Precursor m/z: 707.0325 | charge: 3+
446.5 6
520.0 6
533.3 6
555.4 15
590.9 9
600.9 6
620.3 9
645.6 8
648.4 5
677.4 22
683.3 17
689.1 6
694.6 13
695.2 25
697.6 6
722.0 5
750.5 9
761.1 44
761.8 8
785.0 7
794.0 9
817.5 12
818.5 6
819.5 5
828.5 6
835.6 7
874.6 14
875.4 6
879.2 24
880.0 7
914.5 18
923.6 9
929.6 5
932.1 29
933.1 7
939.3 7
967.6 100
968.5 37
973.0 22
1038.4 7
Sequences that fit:
1. ELAQQIQQVAADFGSSTAVR (high, 90%)
Molecular formula: C90H147N27O32
Monoisotopic mass: 2118.0705 Da
Error: +2.4 ppm
Share of listed intensity explained: 29%
Cleavages seen: 9 of 19
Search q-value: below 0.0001
Source protein: RNA helicase (BEMITA_LOCUS2128, A0A9P0C797)
Residues: 228-247
Taxon: Bemisia tabaci
Observed mass: 2118.076 Da
Peak identities:
b19^2+	973.0
y7	677.4
b18-H2O^2+	914.5
b6	683.3
b10^2+	555.4
y12^2+ or b11^2+	590.9
b15^2+	794.0
b18^2+	923.6
y6	620.3
b14^2+	750.5
b9	1038.4
y5	533.3
b12^2+	648.4
b13^2+	722.0

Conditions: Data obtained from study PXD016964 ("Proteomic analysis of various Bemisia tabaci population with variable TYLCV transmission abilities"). The origin of the sample is Bemisia tabaci. Sample conditions: material: whole adult insects; medium: cotton seedlings. The protease here was trypsin. Measured on LTQ Orbitrap Velos. Fragment m/z values are accurate only to about 0.5.